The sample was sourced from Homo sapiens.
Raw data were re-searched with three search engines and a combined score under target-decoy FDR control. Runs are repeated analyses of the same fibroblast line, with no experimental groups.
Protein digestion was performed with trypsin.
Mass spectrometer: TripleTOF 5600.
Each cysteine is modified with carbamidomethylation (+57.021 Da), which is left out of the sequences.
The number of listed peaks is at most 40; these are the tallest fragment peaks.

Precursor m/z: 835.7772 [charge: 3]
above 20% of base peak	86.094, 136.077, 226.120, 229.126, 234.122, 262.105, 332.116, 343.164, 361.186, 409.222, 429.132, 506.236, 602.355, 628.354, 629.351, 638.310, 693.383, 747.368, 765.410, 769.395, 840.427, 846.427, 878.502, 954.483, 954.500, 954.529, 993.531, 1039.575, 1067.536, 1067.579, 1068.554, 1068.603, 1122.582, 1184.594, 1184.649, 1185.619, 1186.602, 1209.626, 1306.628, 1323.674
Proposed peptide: RKLTVDTPGAPETLAPVAAPEEDK
Match confidence: 55%
Next best: NSLPDALLPNLLDRTPNEEIDR (10%)
Assignments (first sequence): immonium L/I = 86.094; y15²⁺ = 769.395; y17²⁺ = 846.427; y19²⁺ = 954.483; b10 = 1039.575; b22²⁺ = 1122.582